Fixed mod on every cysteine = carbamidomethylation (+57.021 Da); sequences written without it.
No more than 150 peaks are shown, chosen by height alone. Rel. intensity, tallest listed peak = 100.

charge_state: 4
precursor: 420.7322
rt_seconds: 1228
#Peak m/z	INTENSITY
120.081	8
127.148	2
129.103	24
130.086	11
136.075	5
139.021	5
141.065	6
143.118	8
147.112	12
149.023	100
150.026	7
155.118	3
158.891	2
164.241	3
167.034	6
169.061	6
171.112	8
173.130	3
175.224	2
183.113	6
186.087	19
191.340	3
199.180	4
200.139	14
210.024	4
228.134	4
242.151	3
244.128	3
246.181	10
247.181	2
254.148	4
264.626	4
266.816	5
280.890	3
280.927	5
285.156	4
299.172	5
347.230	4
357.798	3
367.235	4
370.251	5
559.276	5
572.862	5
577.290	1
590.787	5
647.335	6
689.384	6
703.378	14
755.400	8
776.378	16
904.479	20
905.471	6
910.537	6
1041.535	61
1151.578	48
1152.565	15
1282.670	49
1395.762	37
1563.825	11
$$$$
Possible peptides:
1) VANLLQHKDENATVK (prob. 99%)
Mods: none | Chemical formula: C72H122N22O24 | Calculated monoisotopic mass: 1678.9002 Da | Error: -0.3 ppm | Cleavages seen: 9 of 14 | Protein match: Altered inheritance of mitochondria protein 36, mitochondrial (AIM36, Q5ALN1) | Protein positions: 134-148 | Organism: Candida albicans | Order not fixed by the main ion series: V1-A2, L5-Q6, D9-A12
Interpreted peaks: 1041.535 y9, 1282.670 y11, 1151.578 y10-H2O, 1395.762 y12, 129.103 y1-H2O, 904.479 y8, 186.087 internal-AN, 776.378 y7, 1152.565 y10-NH3, 200.139 internal-NL-CO, 147.112 y1, 1563.825 y14-NH3, 130.086 y1-NH3, 246.181 y2, 755.400 y13^2+, 143.118 a2, 171.112 b2, 689.384 y12-H2O^2+, 299.172 internal-ANL, 347.230 y3, 285.156 b3, 228.134 internal-NL, 244.128 internal-KD, 242.151 internal-LQ

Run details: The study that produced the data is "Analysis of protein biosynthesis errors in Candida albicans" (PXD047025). Organism of origin: Candida albicans. The sample: strain: T0; genotype: wild type; material: cells; medium: YPD; time: exponential phase (OD 1.0-1.5). The sample was digested using trypsin. Measured on Q Exactive.